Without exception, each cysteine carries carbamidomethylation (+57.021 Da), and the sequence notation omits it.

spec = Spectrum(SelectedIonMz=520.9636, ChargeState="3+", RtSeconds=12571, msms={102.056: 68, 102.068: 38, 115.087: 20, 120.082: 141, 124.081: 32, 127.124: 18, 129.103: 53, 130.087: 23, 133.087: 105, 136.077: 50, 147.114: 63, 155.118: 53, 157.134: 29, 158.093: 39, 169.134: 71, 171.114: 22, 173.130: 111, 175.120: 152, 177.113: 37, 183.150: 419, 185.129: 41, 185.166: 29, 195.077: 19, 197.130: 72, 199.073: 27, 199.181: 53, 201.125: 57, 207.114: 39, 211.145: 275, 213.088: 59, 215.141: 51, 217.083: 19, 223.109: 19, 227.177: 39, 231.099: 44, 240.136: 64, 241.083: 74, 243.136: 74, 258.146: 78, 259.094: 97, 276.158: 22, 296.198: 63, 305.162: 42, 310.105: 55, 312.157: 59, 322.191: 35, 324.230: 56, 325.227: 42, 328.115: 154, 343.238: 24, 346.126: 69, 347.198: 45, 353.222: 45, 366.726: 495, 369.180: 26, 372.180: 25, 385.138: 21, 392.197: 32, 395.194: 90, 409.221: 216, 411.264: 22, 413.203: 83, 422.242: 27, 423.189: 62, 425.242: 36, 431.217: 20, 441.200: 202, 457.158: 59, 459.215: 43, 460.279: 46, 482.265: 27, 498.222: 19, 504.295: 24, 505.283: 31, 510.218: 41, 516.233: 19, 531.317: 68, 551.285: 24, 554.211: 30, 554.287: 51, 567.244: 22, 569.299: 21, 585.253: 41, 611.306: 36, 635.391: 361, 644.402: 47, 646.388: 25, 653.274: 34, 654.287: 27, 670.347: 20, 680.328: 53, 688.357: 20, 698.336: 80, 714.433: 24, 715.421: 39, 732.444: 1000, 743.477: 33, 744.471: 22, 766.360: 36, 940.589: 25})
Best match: EESILGSIPLLSFR (near certain)
Monoisotopic mass: 1559.8559 Da
Share of listed intensity explained: 66%
Cleavages seen: 8 of 13
Taxon: Homo sapiens
Precursor neutral mass: 1559.869 Da
Peak annotations:
  102.056 a1
  120.082 immonium F
  158.093 y1-NH3
  171.114 int LG
  173.130 int SI-CO
  175.120 y1
  183.150 int IP-CO
  199.073 int ES-H2O
  199.181 int IL-CO
  201.125 int SI
  211.145 int IP
  217.083 int ES
  227.177 int IL
  231.099 a2
  240.136 int LGS-H2O
  241.083 b2-H2O
  258.146 int LGS
  259.094 b2
  305.162 y2-NH3
  322.191 y2
  324.230 int IPL
  328.115 b3-H2O
  346.126 b3
  366.726 y6^2
  392.197 y3-NH3
  409.221 y3
  411.264 int SIPL
  431.217 a4
  441.200 b4-H2O
  459.215 b4
  504.295 y4-H2O
  505.283 y4-NH3
  554.287 b5-H2O
  611.306 b6-H2O
  635.391 y5
  698.336 b7-H2O
  714.433 y6-H2O
  715.421 y6-NH3
  732.444 y6

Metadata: Species of origin: Homo sapiens. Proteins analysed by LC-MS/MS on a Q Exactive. The protease here was trypsin. Fragmentation | HCD.